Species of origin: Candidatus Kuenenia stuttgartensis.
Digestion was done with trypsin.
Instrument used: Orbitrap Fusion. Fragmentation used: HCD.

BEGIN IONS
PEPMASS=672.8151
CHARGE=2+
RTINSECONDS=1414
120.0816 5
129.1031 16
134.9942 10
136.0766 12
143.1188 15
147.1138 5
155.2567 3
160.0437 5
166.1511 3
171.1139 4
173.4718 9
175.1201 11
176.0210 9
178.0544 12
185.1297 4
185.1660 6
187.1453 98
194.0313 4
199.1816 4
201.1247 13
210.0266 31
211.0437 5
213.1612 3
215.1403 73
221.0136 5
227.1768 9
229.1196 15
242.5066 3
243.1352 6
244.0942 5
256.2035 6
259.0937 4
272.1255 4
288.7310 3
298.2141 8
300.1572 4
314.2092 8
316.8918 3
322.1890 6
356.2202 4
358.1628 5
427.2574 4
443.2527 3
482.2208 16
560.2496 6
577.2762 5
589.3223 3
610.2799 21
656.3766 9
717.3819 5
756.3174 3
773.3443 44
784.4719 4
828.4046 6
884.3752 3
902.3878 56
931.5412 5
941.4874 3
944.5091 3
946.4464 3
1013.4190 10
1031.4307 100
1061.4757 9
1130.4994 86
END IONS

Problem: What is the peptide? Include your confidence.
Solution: TLVEEYQC[+57.0215]FR [high, 99%]

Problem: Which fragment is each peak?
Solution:
y1 175.1201
y2 322.1890
y3 482.2208
y4 610.2799
y5 773.3443
y6 902.3878
y7 1031.4307
y8 1130.4994
b2 215.1403
b3 314.2092
b4 443.2527
y5-NH3 756.3174
y6-H2O 884.3752
y7-H2O 1013.4190
a2 187.1453
int(LV-CO) 185.1660
int(VE-CO) 201.1247
int(LV) 213.1612
int(VE) 229.1196
int(EE) 259.0937
int(VEE) 358.1628
immonium F 120.0816
immonium Y 136.0766